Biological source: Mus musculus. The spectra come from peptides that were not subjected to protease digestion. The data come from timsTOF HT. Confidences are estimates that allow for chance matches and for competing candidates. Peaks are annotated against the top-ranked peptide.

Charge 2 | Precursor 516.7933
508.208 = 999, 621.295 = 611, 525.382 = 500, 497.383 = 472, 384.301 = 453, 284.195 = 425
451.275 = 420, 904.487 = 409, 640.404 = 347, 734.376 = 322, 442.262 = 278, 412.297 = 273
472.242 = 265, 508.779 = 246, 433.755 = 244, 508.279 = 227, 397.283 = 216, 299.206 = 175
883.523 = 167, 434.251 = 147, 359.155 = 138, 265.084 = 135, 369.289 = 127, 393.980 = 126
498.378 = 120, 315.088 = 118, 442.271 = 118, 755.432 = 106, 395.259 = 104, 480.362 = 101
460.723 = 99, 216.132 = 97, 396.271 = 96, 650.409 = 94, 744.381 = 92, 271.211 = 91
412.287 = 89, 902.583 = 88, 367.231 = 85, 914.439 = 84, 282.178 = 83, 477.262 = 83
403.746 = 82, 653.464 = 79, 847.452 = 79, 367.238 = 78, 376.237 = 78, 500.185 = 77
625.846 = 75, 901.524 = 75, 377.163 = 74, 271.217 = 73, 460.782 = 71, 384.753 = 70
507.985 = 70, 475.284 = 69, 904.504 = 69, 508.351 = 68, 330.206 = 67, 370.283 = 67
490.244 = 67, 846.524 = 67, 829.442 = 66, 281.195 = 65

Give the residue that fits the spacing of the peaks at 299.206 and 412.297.
Peak-to-peak difference 113.091; matches leucine or isoleucine (L/I), residue mass 113.084.

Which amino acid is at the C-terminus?
Methionine, written M.

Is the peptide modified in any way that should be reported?
None to report.

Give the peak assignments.
m/z 265.084: y2
m/z 508.208: y4
m/z 621.295: y5
m/z 734.376: y6
m/z 847.452: y7
m/z 904.487: y8
m/z 299.206: b3
m/z 412.297: b4
m/z 525.382: b5
m/z 653.464: b6
m/z 384.753: b7(2+)
m/z 883.523: b8
m/z 442.262: b8(2+)
m/z 829.442: y7-H2O
m/z 281.195: b3-H2O
m/z 282.178: b3-NH3
m/z 395.259: b4-NH3
m/z 508.351: b5-NH3
m/z 376.237: b7-NH3(2+)
m/z 433.755: b8-NH3(2+)
m/z 271.211: a3
m/z 497.383: a5
m/z 508.279: prec-NH3(2+)
m/z 284.195: internal GLL
m/z 359.155: internal KDD
m/z 397.283: internal GLLI
m/z 472.242: internal IKDD
m/z 508.779: prec-NH3(2+) isotope

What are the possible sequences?
KGLLIKDDM
How sure: 99%
Also possible: n/a

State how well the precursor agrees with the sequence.
Against the calculated m/z of 516.7915, the error is +3.4 ppm.

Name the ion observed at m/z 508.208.
That peak, m/z 508.208, is y4: the last 4 residues (KDDM), charge 1+.

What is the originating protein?
Spermatid perinuclear RNA-binding protein (Strbp, Q91WM1), residues 93 to 101.